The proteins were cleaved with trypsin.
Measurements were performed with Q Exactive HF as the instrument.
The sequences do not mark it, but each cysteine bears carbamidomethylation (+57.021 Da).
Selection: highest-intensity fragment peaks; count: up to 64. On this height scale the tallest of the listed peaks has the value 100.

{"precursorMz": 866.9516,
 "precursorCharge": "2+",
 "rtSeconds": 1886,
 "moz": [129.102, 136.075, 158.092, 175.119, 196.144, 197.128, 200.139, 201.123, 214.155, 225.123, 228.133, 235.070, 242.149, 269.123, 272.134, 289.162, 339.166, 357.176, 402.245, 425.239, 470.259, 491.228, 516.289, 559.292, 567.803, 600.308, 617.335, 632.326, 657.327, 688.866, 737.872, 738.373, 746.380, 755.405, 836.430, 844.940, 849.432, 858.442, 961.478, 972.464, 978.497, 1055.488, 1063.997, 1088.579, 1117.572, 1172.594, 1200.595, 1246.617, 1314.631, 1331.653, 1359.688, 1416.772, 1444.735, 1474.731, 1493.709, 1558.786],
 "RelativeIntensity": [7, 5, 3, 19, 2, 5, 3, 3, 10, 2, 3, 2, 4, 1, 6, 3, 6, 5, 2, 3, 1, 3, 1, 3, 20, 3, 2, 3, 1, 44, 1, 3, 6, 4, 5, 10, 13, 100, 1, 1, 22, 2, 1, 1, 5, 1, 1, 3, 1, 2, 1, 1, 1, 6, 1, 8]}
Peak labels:
175.119 y1
289.162 y2
402.245 y3
516.289 y4
617.335 y5
978.497 y8
567.803 y9^2
632.326 y10^2
688.866 y11^2
746.380 y12^2
242.149 b2
357.176 b3
470.259 b4
755.405 b6
1331.653 b11
1444.735 b12
1558.786 b13
158.092 y1-17
272.134 y2-17
600.308 y5-17
961.478 y8-17
1117.572 y9-17
559.292 y9-17^2
1246.617 y10-17
1359.688 y11-17
1474.731 y12-17
737.872 y12-17^2
225.123 b2-17
339.166 b3-18
738.373 b6-17
1200.595 b10-17
1314.631 b11-17
657.327 b11-18^2
214.155 a2
858.442 parent-17^2
200.139 int NL-28
228.133 int NL
136.075 imm(Y)
Best candidate: QLDIERPTYTNLNR
Est. probability: 99%
Runners-up: none in contention
Cleavages seen: 10 of 13
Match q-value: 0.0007